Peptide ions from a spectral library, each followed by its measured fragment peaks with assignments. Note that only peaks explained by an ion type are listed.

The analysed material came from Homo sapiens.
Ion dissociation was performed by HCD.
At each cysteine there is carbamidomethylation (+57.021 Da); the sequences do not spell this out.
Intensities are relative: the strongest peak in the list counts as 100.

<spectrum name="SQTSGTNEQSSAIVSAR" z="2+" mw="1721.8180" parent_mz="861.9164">
<m_z>175.1178 216.0976 246.1551 299.1349 317.1451 333.1877 386.1671 432.2562 544.2303 545.3376 616.3768 703.4075 745.3706 790.4401 852.9094 918.5030 1047.5361 1161.5881 1262.6310 1319.6449 1406.6842 1507.7340</m_z>
<relInt>13 94 10 7 30 95 10 75 8 29 14 54 12 100 16 97 58 75 30 100 85 66</relInt>
<ann>"y1" "b2" "y2" "b3-H2O" "b3" "y3" "b4-H2O" "y4" "b6-H2O" "y5" "y6" "y7" "y15-H2O++" "y8" "parent-H2O++" "y9" "y10" "y11" "y12" "y13" "y14" "y15"</ann>
</spectrum>
ID confidence: 99%

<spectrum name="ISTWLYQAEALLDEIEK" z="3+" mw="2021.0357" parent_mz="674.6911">
<m_z>129.1025 136.0758 147.1130 157.1337 159.0917 173.0925 173.1289 185.1282 199.1809 201.0871 201.1237 227.1758 229.1187 245.0762 258.1448 272.1248 272.1772 276.1581 284.1605 288.1346 292.1291 300.1716 311.1378 329.1458 357.1550 358.1610 375.1652 389.2403 460.2553 470.2406 488.2509 518.2817 583.3255 601.3381 615.2924 633.3089 746.3931 764.3962 859.4772 892.4516 930.5164 1059.5554 1130.5939</m_z>
<relInt>13 100 19 17 31 9 17 17 16 26 27 14 12 14 14 15 9 12 12 15 24 10 9 10 17 26 13 13 10 17 24 20 10 20 9 65 92 9 40 9 41 19 22</relInt>
<ann>"y1-H2O" "imm. Y" "y1" "internal-AL-CO" "imm. W" "internal-AE-CO" "a2" "internal-AL" "internal-LL-CO" "internal-AE" "b2" "internal-LL" "internal-LD" "internal-DE" "y2-H2O" "internal-AEA" "internal-WL-CO" "y2" "b3-H2O" "internal-TW" "internal-YQ" "internal-WL" "internal-QAE-H2O" "internal-QAE" "internal-STW-H2O" "internal-LDE" "internal-STW" "y3" "a4" "b4-H2O" "b4" "y4" "b5-H2O" "b5" "y5-H2O" "y5" "y6" "b6" "y7" "b7" "y8" "y9" "y10"</ann>
</spectrum>
ID confidence: 99%

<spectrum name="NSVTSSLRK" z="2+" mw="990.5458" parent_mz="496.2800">
<m_z>129.1029 159.1135 173.1293 174.0881 184.0724 185.0566 187.1084 201.1242 202.0831 270.1458 283.1411 284.1229 288.1563 301.1518 303.2151 346.2100 384.1886 385.1725 395.7444 402.1992 416.3001 430.2570 439.2602 444.2548 487.2766 487.7714 503.3327 572.3555 590.3646 673.4024 674.3896 691.4124 772.4755 773.4597 790.4814 845.4506 877.5135</m_z>
<relInt>1 7 2 15 6 2 3 4 23 2 16 6 2 18 2 6 2 2 7 2 3 3 5 6 3 6 11 2 33 5 6 100 2 2 28 2 3</relInt>
<ann>"y1-H2O" "internal-SV-CO" "internal-VT-CO" "a2" "b2-H2O" "b2-NH3" "internal-SV" "internal-VT" "b2" "internal-SVT-H2O" "b3-H2O" "b3-NH3" "internal-SVT" "b3" "y2" "y6++" "b4-H2O" "b4-NH3" "y7++" "b4" "y3" "y8-H2O++" "y8++" "internal-SSLR" "parent-H2O++" "parent-NH3++" "y4" "y5-H2O" "y5" "y6-H2O" "y6-NH3" "y6" "y7-H2O" "y7-NH3" "y7" "b8" "y8"</ann>
</spectrum>
ID confidence: 99%

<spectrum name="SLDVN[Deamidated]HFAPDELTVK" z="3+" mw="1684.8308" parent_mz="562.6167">
<m_z>120.0806 129.1020 130.0857 147.1127 173.1282 201.1231 215.1380 225.0990 229.1182 246.1812 253.0931 316.1506 342.1299 347.2282 352.1619 400.1613 455.2146 460.3125 467.1873 578.8055 589.3565 627.3091 676.8511 685.8514 743.3633 801.4333 872.4723 1019.5408 1271.6249</m_z>
<relInt>3 4 4 8 100 16 1 9 2 4 5 4 3 5 2 2 2 4 10 6 6 7 2 4 11 20 13 19 2</relInt>
<ann>"imm. F" "y1-H2O" "y1-NH3" "y1" "a2" "b2" "internal-LT" "internal-N[Deamidated]H-CO" "internal-LD" "y2" "internal-N[Deamidated]H" "b3" "internal-PDE" "y3" "internal-VN[Deamidated]H" "internal-N[Deamidated]HF" "internal-PDEL" "y4" "internal-DVN[Deamidated]H" "y10++" "y5" "y11-H2O++" "y12-H2O++" "y12++" "y13++" "y7" "y8" "y9" "y11"</ann>
</spectrum>
ID confidence: 99%